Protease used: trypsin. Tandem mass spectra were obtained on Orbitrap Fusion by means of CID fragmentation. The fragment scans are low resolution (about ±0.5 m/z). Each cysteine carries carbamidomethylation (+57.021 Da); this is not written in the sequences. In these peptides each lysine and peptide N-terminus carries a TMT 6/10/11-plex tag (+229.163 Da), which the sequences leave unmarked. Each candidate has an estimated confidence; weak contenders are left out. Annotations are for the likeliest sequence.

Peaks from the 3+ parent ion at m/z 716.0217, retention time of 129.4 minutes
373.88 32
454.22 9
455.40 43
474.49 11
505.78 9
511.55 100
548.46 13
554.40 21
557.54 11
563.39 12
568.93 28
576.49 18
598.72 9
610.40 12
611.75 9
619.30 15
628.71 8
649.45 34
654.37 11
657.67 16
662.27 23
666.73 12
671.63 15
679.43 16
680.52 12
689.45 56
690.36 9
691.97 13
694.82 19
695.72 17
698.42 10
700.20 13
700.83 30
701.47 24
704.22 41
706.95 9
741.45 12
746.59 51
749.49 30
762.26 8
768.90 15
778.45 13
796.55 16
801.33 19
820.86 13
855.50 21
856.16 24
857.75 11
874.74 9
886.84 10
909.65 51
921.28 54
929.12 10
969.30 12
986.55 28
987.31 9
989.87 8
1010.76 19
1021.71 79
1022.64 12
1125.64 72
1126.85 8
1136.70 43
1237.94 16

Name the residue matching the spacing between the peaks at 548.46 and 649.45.
The interval measures 100.99 and matches threonine (T), residue mass 101.05.

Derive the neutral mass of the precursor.
2145.043 Da, where the mass equals 3 times (m/z − 1.00728).

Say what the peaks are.
mz,ion
548.46,y4
649.45,y5 +T
796.55,y6 +F
1021.71,y8 +PQ
511.55,y8²⁺
1136.70,y9 +D
568.93,y9²⁺
576.49,b3 +TNM
689.45,b4 +L
746.59,b5 +G
373.88,b5²⁺
909.65,b6 +Y
455.40,b6²⁺
1010.76,b7 +T
1125.64,b8 +D
563.39,b8²⁺
749.49,b11²⁺ +PQF
921.28,b14²⁺ +TEL
986.55,b15²⁺ +M
554.40,b8-H2O²⁺
690.36,b4 13C
1022.64,y8 13C

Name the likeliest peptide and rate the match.
TNMLGYTDPQFTELMR - 99%

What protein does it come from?
Citrate synthase, mitochondrial (Cs, Q9CZU6), residues 241 to 256 (not unique: other genes encoding it, 1).

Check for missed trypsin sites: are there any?
Count: 0.